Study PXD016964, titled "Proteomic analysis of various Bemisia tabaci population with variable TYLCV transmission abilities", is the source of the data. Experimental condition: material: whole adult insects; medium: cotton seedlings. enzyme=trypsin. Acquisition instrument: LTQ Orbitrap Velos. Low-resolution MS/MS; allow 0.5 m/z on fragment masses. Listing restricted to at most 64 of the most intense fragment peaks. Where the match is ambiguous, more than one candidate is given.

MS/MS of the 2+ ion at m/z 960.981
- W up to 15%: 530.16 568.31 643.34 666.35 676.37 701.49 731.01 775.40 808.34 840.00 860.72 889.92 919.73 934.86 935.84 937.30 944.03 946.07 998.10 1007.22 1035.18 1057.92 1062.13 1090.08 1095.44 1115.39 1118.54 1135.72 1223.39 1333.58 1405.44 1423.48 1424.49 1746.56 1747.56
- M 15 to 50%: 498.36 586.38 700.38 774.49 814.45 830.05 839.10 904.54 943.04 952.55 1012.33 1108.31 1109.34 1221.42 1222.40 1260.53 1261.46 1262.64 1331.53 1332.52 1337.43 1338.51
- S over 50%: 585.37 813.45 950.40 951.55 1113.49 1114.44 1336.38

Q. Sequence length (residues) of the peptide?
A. Number of residues: 16.

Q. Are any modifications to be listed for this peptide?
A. Nope.

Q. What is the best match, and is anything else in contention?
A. IMESEAFYHLDSPLIR (confidence 99%)

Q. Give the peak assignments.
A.
| m/z | ion |
|---|---|
| 585.37 | y5 |
| 950.40 | y8 |
| 1113.49 | y9 |
| 1336.38 | b11 |
| 813.45 | y7 |
| 1114.44 | y9 isotope |
| 839.10 | y14 2+ |
| 700.38 | y6 |
| 1337.43 | b11 isotope |
| 1260.53 | y10 |
| 1261.46 | y10 isotope |
| 1108.31 | b9 |
| 1221.42 | b10 |
| 1331.53 | y11 |
| 774.49 | y13 2+ |
| 1109.34 | b9 isotope |
| 1332.52 | y11 isotope |
| 586.38 | y5 isotope |
| 904.54 | y15 2+ |
| 814.45 | y7 isotope |
| 498.36 | y4 |
| 1222.40 | b10 isotope |
| 1423.48 | b12 |
| 701.49 | y6 isotope |
| 1746.56 | b15 |
| 1747.56 | b15 isotope |
| 666.35 | y11 2+ |
| 1424.49 | b12 isotope |
| 643.34 | b6-H2O |
| 808.34 | b7 |
| 1095.44 | y9-H2O |
| 1405.44 | b12-H2O |
| 731.01 | y12 2+ |
| 568.31 | y5-NH3 |

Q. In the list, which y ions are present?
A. y4, y5, y6, y7, y8, y9, y10, y11, y12, y13, y14 and y15.

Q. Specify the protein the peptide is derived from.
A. Pyruvate dehydrogenase E1 component subunit beta (BEMITA_LOCUS13988, A0A9P0CEB1), residues 302 to 317 (not unique: other genes encoding it, 1).

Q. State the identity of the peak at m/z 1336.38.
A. m/z 1336.38 is due to b11, that is, the first 11 residues (IMESEAFYHLD), charge 1+.

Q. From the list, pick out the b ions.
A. b7, b9, b10, b11, b12 and b15.